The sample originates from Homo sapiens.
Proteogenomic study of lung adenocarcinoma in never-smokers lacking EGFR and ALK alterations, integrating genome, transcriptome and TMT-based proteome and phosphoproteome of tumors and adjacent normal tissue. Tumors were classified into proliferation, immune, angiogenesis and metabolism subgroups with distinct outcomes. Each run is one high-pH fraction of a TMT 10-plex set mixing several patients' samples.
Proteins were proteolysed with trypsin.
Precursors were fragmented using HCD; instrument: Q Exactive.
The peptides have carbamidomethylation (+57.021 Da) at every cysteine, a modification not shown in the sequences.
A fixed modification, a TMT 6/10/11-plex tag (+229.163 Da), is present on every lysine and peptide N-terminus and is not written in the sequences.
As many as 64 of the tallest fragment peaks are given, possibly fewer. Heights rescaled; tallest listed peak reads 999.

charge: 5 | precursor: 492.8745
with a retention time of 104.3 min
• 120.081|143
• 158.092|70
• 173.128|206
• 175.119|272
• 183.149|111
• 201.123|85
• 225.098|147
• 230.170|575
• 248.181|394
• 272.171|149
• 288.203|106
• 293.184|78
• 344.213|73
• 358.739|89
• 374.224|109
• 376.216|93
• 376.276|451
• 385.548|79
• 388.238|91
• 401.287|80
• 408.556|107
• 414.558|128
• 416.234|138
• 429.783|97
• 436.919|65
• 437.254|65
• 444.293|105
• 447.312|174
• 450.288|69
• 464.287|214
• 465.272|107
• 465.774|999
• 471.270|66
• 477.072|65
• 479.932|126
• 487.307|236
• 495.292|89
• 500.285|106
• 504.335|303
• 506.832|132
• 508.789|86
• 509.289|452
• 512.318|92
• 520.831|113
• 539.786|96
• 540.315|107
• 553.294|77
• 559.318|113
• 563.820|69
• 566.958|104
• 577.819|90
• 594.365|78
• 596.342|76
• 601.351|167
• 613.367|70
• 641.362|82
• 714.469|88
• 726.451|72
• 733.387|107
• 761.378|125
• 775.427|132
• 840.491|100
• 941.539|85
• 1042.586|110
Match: NNKDSHSLTTNIM[+15.9949]EILR (90%)
PTMs: oxidation on M13
Molecular formula: C98[13C]8H180N28[15N]2O34S
Calculated monoisotopic mass: 2459.3208 Da
Error: +6.2 ppm
Explained intensity: 38%
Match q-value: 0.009
Organism: Homo sapiens
Observed mass: 2459.336 Da
Interpreted peaks:
- y1-NH3, 158.092
- y1, 175.119
- cleaved tag, 230.170
- y2, 288.203
- b1, 344.213
- b6+++, 385.548
- y3, 401.287
- b7+++, 414.558
- b4++, 465.774
- b5-H2O++, 500.285
- b5++, 509.289
- y4-H2O, 512.318
- b6++, 577.819
- y5-CH4SO, 613.367
- y6-CH4SO, 726.451
- y7-CH4SO, 840.491
- y8-CH4SO, 941.539
- y9-CH4SO, 1042.586